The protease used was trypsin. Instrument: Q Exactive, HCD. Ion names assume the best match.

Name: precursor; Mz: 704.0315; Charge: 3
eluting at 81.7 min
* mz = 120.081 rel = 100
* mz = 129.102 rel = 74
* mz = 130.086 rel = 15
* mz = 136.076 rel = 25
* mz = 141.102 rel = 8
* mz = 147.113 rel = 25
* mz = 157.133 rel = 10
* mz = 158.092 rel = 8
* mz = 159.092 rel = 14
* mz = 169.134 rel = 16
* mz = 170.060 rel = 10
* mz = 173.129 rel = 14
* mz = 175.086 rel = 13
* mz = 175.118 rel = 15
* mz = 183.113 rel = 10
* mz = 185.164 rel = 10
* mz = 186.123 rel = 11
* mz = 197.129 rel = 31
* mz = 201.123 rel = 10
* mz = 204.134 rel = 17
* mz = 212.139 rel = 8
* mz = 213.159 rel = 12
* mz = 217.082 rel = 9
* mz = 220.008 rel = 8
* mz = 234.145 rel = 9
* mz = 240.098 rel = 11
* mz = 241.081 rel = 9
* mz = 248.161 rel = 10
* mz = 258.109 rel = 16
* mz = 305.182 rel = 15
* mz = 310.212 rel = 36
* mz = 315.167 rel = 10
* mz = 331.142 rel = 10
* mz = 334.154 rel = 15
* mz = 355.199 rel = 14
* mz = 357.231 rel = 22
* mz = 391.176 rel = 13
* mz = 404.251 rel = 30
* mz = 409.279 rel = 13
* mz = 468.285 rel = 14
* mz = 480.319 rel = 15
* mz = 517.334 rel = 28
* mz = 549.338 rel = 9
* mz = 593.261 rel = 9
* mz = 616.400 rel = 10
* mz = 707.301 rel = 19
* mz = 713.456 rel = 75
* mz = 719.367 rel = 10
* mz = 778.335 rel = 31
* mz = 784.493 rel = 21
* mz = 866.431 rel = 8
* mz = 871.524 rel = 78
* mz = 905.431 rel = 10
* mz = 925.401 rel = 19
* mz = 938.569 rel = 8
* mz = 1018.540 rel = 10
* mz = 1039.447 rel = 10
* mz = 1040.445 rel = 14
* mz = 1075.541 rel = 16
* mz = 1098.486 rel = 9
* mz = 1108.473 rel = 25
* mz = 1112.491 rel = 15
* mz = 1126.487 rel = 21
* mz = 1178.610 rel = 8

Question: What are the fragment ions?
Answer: 147.113 is y1 +K; 234.145 is y2 +S; 305.182 is y3 +A; 404.251 is y4 +V; 517.334 is y5 +I; 616.400 is y6 +V; 713.456 is y7 +P; 357.231 is y7++; 784.493 is y8 +A; 871.524 is y9 +S; 593.261 is b5; 707.301 is b6 +N; 778.335 is b7 +A; 925.401 is b8 +F; 1039.447 is b10 +GG; 1126.487 is b11 +S; 129.102 is y1-H2O; 130.086 is y1-NH3; 1108.473 is b11-H2O; 1098.486 is a11; 169.134 is int(PV-CO); 173.129 is int(SI-CO); 183.113 is int(SI-H2O); 185.164 is int(VI-CO); 197.129 is int(PV); 201.123 is int(SI); 213.159 is int(VI); 310.212 is int(PVI); 315.167 is int(GGSI); 355.199 is int(SAPV); 409.279 is int(PVIV); 480.319 is int(PVIVA); 120.081 is imm F; 136.076 is imm Y

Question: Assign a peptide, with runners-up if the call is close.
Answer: KYDGENAFGGSISAPVIVASK
Confidence in the match: 0.99